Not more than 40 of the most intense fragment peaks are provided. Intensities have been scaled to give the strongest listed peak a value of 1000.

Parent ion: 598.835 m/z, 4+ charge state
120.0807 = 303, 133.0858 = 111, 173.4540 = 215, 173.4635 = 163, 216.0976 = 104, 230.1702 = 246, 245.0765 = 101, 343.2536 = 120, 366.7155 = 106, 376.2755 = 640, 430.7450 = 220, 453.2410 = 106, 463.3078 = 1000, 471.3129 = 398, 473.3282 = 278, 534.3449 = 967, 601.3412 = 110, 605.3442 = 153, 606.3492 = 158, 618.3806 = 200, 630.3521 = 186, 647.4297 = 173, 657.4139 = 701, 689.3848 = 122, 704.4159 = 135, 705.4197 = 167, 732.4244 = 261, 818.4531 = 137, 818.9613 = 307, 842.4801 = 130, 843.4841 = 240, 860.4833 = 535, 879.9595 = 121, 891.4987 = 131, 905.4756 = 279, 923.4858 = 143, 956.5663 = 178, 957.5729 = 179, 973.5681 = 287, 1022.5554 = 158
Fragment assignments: 120.0807: immonium F, 216.0976: int SQ, 230.1702: whole tag, 245.0765: int DE, 343.2536: b1, 376.2755: y1, 463.3078: y2, 471.3129: b2, 534.3449: y3, 618.3806: b3, 647.4297: y4, 732.4244: b4, 842.4801: b5-18, 860.4833: b5, 891.4987: y6, 973.5681: b6
Ranked matches:
  (tmt)-LQFNQLSQAELDELASK(tmt) | 0.99
Monoisotopic mass: 2391.3051 Da; Matched intensity: 54%; Source protein: EF-hand domain-containing protein 1 (EFHC1, Q5JVL4); Protein positions: 52-68; Protein's organism: Homo sapiens; Order not shown by the fragments: S7-L11, D12-E13

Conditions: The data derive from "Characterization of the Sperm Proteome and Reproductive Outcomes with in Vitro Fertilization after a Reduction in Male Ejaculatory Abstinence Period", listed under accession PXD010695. Sample species: Homo sapiens. Recorded for this sample: material: sperm from semen; clinical group: normal. The enzyme used for digestion was trypsin. Spectra were acquired by HCD fragmentation; the instrument was Orbitrap Fusion.